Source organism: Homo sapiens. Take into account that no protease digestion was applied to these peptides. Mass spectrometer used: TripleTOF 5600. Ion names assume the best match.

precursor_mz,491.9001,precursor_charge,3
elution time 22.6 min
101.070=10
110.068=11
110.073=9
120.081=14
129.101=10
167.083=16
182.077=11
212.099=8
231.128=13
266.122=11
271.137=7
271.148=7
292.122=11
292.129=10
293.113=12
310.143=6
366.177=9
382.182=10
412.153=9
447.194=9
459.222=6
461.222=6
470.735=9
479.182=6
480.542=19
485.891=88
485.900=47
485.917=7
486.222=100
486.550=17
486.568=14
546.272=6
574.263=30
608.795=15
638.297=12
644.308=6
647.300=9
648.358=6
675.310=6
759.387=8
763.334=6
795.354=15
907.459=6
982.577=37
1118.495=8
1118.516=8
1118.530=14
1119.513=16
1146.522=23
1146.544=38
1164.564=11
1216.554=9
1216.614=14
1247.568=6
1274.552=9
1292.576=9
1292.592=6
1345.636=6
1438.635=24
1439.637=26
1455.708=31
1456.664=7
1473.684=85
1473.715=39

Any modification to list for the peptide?
The answer is no.

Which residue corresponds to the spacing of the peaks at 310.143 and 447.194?
The gap amounts to 137.051; the matching residue is histidine (H) at residue mass 137.059.

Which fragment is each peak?
prec-NH3+++ 486.222; prec-H2O+++ 485.891; prec 1473.684; b9-NH3++ 574.263; b9-H2O 1146.522; y6-NH3 795.354; y9++ 608.795; immonium F 120.081; b10-NH3++ 638.297; y2-NH3 293.113; b9 1164.564; a1 101.070; y2-H2O 292.129; y3 447.194; y7++ 470.735; immonium H 110.073; y9 1216.554; int(HEV) 366.177; b10 1292.592; y5 675.310; y2 310.143; b5-H2O 644.308; y4 546.272; y10 1345.636

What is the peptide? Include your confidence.
QEFEKHEVHQY (99%)

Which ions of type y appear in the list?
y2, y3, y4, y5, y7, y9 and y10.

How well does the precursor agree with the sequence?
Calc. m/z 491.8968, error +6.8 ppm.